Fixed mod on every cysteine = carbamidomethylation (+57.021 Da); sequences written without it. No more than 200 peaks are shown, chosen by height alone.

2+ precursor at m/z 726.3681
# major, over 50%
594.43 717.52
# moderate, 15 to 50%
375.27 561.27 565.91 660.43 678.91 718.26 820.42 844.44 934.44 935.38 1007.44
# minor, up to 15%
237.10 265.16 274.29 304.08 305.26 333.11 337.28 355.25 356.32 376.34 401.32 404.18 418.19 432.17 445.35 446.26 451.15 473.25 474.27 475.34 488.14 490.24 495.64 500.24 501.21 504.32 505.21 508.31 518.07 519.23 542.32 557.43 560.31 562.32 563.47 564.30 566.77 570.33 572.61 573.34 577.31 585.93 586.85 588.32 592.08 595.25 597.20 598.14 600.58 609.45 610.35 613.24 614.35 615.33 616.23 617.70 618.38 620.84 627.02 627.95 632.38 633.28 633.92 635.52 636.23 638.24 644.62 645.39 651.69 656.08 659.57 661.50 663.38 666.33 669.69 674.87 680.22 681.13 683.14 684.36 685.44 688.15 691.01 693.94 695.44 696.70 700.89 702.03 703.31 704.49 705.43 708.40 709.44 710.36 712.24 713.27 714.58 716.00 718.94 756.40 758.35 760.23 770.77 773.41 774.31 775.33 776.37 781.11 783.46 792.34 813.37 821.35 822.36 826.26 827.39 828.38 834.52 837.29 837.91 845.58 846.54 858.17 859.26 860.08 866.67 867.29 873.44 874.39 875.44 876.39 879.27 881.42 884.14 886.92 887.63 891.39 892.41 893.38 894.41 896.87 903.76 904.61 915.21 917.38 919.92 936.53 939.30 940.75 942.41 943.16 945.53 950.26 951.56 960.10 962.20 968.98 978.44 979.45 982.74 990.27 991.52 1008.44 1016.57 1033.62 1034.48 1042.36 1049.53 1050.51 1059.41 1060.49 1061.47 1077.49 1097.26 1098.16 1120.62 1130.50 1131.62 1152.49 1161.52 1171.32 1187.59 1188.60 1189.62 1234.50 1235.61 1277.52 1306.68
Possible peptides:
1. YTGPVNCVSVTVR | almost certain, 99%
PTMs: only the fixed ones | Calculated monoisotopic mass: 1450.7238 Da | Explained intensity: 43% | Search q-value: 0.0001 | Precursor neutral mass: 1450.722 Da
Peak identities: y3 375.27; y4 474.27; y5 561.27; y6 660.43; y7 820.42; y8 934.44; y10 1130.50; y10^2 565.91; y11 1187.59; y11^2 594.43; b7 792.34; b8 891.39; b9 978.44; b10 1077.49; b5-18 500.24; b6-17 615.33; b7-17 775.33; b8-18 873.44; a10 1049.53; precursor-18^2 717.52; y3 13C 376.34; y4 13C 475.34; b5-18 13C 501.21; y5 13C 562.32; y6 13C 661.50; y7 13C 821.35; b8 13C 892.41; y8 13C 935.38; b9 13C 979.45; y10 13C 1131.62; y11 13C 1188.60

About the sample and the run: The sample comes from Magallana gigas. Conditions of this sample: material: gill mitochondria; extract: phosphoprotein-enriched mitochondrial proteins. Digested with trypsin. Fragment m/z values are accurate only to about 0.5.